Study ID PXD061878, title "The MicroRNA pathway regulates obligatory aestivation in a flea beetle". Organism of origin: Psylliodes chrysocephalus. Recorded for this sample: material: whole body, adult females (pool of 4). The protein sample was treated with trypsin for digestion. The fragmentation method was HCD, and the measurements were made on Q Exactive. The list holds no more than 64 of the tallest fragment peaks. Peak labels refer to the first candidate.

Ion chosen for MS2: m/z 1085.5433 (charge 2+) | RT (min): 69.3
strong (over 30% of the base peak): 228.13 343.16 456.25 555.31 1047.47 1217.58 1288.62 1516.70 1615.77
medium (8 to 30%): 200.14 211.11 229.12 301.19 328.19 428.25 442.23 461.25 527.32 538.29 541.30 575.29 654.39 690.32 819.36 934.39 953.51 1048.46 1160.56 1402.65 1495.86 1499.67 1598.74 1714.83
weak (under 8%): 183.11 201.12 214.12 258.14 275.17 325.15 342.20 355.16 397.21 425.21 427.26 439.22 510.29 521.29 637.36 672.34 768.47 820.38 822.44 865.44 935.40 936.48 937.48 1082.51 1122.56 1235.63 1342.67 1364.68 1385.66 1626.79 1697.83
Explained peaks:
- y2, 275.17
- y3, 461.25
- y4, 575.29
- y5, 690.32
- y6, 819.36
- y7, 934.39
- y8, 1047.47
- y9, 1160.56
- y10, 1217.58
- y11, 1288.62
- y12, 1402.65
- y13, 1516.70
- y14, 1615.77
- y15, 1714.83
- b2, 228.13
- b3, 343.16
- b4, 456.25
- b5, 555.31
- b6, 654.39
- b9, 953.51
- y2-NH3, 258.14
- y13-NH3, 1499.67
- y14-NH3, 1598.74
- b2-NH3, 211.11
- b3-H2O, 325.15
- b4-NH3, 439.22
- b5-NH3, 538.29
- b8-NH3, 865.44
- b9-NH3, 936.48
- a2, 200.14
- a4, 428.25
- a5, 527.32
- internal LD-CO, 201.12
- internal VN, 214.12
- internal LD, 229.12
- internal DIV, 328.19
- internal LDI, 342.20
- internal DIVV, 427.26
Proposed peptide: NLDIVVNNAGILDEDNWQK
Conf.: high
Alternative assignments: n/a
Mods: none; Calculated monoisotopic mass: 2169.0702 Da; Error: +0.8 ppm; Matched intensity: 83%; Backbone bonds with an ion: 16 of 18; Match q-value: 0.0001; Measured neutral mass: 2169.072 Da